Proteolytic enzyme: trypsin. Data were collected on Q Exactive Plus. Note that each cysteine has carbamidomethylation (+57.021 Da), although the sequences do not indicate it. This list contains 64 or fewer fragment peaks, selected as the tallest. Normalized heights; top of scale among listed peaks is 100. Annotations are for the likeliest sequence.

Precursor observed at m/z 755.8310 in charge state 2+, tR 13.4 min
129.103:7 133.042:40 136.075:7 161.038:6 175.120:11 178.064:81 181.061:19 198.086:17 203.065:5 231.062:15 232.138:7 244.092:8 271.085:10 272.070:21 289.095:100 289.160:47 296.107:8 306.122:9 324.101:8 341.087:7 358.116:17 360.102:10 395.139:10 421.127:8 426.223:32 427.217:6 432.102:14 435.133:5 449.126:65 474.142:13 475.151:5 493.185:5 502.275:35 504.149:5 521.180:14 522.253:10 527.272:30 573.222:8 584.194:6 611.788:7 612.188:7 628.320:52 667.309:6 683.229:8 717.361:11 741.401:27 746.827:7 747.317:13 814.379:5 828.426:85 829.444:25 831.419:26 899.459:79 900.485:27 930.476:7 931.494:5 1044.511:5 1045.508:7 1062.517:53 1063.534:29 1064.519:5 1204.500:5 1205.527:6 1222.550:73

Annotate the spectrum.
  289.095 b2
  828.426 y8
  899.459 y9
  1222.550 y11
  449.126 b3
  1062.517 y10
  628.320 y6
  289.160 y3
  133.042 a1
  426.223 y4
  527.272 y5
  741.401 y7
  272.070 b2-NH3
  432.102 b3-NH3
  747.317 parent-NH3^2
  175.120 y1
  395.139 internal-CYA
  271.085 b2-H2O
  683.229 b5
  296.107 internal-CY-CO
  421.127 a3
  324.101 internal-CY
  612.188 b4
  136.075 imm Y
  611.788 y11^2
  232.138 y2
  1045.508 y10-NH3
  746.827 parent-H2O^2
  667.309 y12-NH3^2
  584.194 a4
  1205.527 y11-NH3
  1044.511 y10-H2O
  1204.500 b10-H2O

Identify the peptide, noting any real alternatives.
{"CQCYASLTTHGGR": "99%"}

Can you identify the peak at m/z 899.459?
The annotation at m/z 899.459 is y9, which stands for the last 9 residues (ASLTTHGGR), charge 1+.